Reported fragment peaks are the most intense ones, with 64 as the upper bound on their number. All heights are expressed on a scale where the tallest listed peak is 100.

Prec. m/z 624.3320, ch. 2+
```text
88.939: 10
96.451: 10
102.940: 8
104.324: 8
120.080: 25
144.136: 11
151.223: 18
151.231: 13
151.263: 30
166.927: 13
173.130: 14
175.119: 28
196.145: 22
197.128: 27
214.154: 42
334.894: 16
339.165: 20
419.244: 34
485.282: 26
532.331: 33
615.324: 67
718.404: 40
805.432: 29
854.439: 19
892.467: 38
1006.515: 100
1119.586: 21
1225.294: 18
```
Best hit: QLNSSWILMR (0.99)
Modified residues: none; Calculated monoisotopic mass: 1246.6492 Da; Error: +0.2 ppm; Cleavages seen: 8 of 9; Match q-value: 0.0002; Precursor neutral mass: 1246.649 Da
Fragment matches: 175.12 y1; 214.15 a2; 339.17 b3-NH3; 419.24 y3; 532.33 y4; 615.32 prec-H2O++; 718.40 y5; 805.43 y6; 892.47 y7; 1006.52 y8; 1119.59 y9

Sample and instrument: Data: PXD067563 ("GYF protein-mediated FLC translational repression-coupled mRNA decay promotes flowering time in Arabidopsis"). Material from Arabidopsis thaliana was analysed. Recorded for this sample: material: seedlings; time: 1 week old; genotype: gyf-1 complemented with pGYF1-GYF1-GFP; treatment: GFP-Trap pull-down; extract: GFP-Trap immunoprecipitate, on-bead digest. The sample was digested using trypsin. Acquisition: HCD on Orbitrap Eclipse.